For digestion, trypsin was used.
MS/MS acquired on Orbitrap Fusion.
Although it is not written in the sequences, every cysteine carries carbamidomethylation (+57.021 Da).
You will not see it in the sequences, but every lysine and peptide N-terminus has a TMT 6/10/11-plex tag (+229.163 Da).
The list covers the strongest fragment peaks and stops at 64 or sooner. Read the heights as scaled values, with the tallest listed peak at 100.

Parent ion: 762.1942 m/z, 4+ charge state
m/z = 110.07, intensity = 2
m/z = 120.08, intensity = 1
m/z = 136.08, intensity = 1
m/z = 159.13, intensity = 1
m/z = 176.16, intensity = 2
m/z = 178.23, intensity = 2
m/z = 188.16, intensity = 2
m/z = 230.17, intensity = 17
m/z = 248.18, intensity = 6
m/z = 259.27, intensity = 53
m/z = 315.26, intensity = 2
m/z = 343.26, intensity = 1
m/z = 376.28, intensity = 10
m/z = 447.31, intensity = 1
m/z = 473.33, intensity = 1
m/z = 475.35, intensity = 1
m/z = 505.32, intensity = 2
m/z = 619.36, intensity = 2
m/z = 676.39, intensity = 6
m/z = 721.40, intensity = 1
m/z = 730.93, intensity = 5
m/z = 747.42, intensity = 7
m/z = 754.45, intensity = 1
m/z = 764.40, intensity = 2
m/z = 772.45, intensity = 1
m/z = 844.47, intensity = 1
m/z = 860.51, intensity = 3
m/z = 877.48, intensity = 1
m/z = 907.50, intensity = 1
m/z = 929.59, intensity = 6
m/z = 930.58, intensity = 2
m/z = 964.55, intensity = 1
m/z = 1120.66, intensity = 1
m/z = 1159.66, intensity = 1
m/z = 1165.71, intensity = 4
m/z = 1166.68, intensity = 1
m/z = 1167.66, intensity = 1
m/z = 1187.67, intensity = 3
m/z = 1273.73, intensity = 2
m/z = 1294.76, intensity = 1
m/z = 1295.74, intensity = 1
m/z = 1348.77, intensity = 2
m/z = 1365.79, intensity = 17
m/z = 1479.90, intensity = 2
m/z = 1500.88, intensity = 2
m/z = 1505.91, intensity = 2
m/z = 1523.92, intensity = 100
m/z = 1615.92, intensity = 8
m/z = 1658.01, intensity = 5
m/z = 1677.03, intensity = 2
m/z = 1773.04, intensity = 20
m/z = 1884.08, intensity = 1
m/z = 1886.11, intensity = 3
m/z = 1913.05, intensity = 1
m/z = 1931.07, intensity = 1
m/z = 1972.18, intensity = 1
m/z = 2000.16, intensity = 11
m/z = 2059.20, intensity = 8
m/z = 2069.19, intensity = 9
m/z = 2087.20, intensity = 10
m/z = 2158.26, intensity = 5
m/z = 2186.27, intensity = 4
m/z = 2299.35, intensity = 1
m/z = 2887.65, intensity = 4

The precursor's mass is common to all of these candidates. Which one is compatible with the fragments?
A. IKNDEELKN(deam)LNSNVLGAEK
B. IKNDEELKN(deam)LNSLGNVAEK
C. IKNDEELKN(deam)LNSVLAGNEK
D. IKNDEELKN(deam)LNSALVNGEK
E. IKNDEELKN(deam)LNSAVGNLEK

C
The b and y ions that match come to 11 for A, 11 for B, 16 for C, 13 for D and 12 for E.

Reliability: confident, 98%
Fragment ions: {"230.17": "tag ion", "315.26": "a1+", "343.26": "b1+", "376.28": "y1+", "505.32": "y2+", "619.36": "y3+", "676.39": "y4+", "747.42": "y5+", "860.51": "y6+", "929.59": "b4+", "1187.67": "b6+", "1273.73": "y10+", "1658.01": "b8+", "1773.04": "b9+", "1972.18": "a11+", "2000.16": "b11+", "2059.20": "a12+", "2069.19": "b12-H2O+", "2087.20": "b12+", "2158.26": "a13+", "2186.27": "b13+", "2299.35": "b14+"}